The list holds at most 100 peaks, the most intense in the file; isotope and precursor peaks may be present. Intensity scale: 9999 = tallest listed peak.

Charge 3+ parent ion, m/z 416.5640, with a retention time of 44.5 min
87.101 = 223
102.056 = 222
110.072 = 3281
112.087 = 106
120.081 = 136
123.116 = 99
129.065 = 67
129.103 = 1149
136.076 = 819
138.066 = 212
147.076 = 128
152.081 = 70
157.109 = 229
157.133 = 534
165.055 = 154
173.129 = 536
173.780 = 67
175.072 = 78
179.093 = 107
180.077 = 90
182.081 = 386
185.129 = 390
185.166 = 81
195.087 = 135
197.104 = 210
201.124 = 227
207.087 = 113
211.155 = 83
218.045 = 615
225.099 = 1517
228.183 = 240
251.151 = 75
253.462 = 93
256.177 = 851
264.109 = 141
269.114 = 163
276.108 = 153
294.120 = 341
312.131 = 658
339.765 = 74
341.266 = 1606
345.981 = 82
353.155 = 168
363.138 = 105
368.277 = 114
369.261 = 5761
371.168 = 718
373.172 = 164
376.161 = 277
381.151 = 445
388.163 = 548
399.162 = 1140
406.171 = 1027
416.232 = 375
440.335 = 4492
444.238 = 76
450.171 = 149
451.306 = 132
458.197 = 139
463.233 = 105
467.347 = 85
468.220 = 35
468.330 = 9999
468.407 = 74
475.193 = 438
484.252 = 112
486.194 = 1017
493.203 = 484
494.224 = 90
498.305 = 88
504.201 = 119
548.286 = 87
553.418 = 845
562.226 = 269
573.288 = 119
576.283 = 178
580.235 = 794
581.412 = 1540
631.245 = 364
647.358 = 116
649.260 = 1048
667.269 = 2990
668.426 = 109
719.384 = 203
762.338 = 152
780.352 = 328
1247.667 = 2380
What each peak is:
| m/z | ion |
|---|---|
| 110.072 | immonium H |
| 112.087 | immonium R-NH3 |
| 120.081 | b2-NH3++ |
| 136.076 | immonium Y |
| 147.076 | int. SS-CO |
| 173.129 | int. LS-CO |
| 175.072 | int. SS |
| 182.081 | y1+ |
| 197.104 | int. SH-CO |
| 201.124 | int. LS |
| 207.087 | int. SH-H2O |
| 225.099 | int. SH |
| 228.183 | a2+ |
| 256.177 | b2+ |
| 269.114 | y2+ |
| 294.120 | int. SSH-H2O |
| 312.131 | int. SSH |
| 341.266 | a3+ |
| 369.261 | b3+ |
| 388.163 | y3-H2O+ |
| 399.162 | int. SSSH |
| 406.171 | y3+ |
| 440.335 | a4+ |
| 451.306 | b4-NH3+ |
| 468.330 | b4+ |
| 475.193 | y4-H2O+ |
| 493.203 | y4+ |
| 553.418 | a5+ |
| 562.226 | y5-H2O+ |
| 580.235 | y5+ |
| 581.412 | b5+ |
| 649.260 | y6-H2O+ |
| 667.269 | y6+ |
| 762.338 | y7-H2O+ |
| 780.352 | y7+ |
| 1247.667 | prec+ |
Candidate sequences: {"RVIVLSSSHSY": "99%"}
Theoretical neutral mass: 1246.6670 Da | Cleavages seen: 9 of 10 | Source protein: Proteasome assembly chaperone 2 (PSMG2, Q969U7) | Protein's organism: Homo sapiens | Neutral mass: 1246.670 Da | Order not fixed by the main ion series: R1-V2

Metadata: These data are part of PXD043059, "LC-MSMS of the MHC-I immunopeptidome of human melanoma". Derived from Homo sapiens. The sample: extract: MHC class I immunoprecipitated peptides. Measurement was carried out with no protease digestion. Instrument = orbitrap.